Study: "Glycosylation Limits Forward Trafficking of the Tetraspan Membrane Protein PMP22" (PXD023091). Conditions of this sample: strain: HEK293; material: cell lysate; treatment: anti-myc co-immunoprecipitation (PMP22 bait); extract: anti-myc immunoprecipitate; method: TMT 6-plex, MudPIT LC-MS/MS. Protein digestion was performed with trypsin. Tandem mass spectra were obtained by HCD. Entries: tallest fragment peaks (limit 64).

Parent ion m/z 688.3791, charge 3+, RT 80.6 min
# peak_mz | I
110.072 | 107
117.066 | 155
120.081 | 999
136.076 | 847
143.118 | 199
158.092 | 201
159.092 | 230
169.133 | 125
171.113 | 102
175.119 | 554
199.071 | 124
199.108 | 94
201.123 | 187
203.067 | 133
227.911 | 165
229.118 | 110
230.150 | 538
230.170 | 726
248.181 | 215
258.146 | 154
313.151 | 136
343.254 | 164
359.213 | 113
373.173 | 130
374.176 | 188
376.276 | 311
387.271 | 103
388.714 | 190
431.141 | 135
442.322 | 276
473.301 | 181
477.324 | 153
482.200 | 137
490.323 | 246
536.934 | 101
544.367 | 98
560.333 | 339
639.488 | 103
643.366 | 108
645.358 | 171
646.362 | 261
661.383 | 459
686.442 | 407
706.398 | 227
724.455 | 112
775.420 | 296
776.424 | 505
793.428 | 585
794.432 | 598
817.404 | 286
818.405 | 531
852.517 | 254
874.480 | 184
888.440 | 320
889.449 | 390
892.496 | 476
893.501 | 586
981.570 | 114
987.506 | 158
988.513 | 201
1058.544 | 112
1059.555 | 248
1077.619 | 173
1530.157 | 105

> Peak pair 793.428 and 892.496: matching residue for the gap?
The gap is 99.068, which matches valine (V), residue mass 99.068.

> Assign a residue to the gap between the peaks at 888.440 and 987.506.
A gap of 99.066 fits valine (V), residue mass 99.068.

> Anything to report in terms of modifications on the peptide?
Yes (a TMT 6/10/11-plex tag on the N-terminus).

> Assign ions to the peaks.
120.081 (immonium F); 158.092 (y1-NH3); 175.119 (y1); 230.170 (whole tag); 387.271 (y3); 431.141 (int. GDEE); 490.323 (b2); 645.358 (y5); 706.398 (b4); 775.420 (b5-H2O); 793.428 (b5); 794.432 (b5 13C); 817.404 (y7); 874.480 (b6-H2O); 888.440 (y8); 892.496 (b6); 987.506 (y9); 1058.544 (y10)

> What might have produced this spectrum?
(tmt)-FLSESVLAVAGDEEVIR (98%)

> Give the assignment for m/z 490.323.
Ion: b2. m/z: 490.323. Corresponds to the first 2 residues (FL), charge 1+.

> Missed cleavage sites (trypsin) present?
There are none.